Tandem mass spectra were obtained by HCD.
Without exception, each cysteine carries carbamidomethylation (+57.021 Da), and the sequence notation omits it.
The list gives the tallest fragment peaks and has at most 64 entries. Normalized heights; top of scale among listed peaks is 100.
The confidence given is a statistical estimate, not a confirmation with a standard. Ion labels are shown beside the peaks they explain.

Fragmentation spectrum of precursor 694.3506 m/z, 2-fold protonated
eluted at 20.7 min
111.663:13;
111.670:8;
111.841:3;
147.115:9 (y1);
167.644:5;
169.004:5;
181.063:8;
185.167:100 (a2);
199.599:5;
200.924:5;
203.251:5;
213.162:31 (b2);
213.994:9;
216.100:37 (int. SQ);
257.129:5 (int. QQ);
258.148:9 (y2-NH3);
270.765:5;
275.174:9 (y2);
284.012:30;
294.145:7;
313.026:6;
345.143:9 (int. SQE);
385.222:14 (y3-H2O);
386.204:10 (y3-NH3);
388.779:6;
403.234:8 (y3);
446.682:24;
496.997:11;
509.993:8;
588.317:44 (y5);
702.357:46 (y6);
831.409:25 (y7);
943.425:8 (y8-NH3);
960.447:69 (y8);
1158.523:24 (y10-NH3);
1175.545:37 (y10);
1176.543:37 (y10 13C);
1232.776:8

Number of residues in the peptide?
It has 12 residues.

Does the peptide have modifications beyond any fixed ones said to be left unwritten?
No, there is none to report.

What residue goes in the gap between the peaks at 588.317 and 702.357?
Delta = 114.040; match: asparagine (N) (residue mass 114.043).

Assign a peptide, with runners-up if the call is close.
LVSQEENGQQQK
Confidence: 99%

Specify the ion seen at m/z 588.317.
m/z 588.317 is assigned as y5, that is, the last 5 residues (GQQQK), charge 1+.